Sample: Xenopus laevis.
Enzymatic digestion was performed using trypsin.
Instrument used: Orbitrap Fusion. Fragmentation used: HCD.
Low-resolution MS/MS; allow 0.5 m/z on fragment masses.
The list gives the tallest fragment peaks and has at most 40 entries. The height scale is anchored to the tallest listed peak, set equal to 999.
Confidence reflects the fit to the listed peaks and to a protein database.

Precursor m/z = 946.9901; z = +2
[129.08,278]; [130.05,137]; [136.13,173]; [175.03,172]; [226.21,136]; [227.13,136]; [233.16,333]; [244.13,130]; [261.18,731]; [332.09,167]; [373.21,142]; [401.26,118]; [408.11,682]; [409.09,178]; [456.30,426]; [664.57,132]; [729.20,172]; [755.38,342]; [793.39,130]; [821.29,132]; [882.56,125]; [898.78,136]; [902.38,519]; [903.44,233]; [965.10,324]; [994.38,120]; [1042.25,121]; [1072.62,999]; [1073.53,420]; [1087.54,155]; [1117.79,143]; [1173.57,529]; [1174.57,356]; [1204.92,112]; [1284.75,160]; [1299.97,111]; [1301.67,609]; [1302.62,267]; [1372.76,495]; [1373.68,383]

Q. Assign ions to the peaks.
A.
m/z 175.03: y1
m/z 233.16: a2
m/z 261.18: b2
m/z 408.11: b3
m/z 409.09: b3+i
m/z 456.30: y4
m/z 755.38: y7
m/z 793.39: a7
m/z 821.29: b7
m/z 902.38: y8
m/z 903.44: y8+i
m/z 1072.62: y10
m/z 1073.53: y10+i
m/z 1173.57: y11
m/z 1174.57: y11+i
m/z 1301.67: y12
m/z 1302.62: y12+i
m/z 1372.76: y13
m/z 1373.68: y13+i

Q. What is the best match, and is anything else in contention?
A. MEFIAQTGIFGNQPALR - confident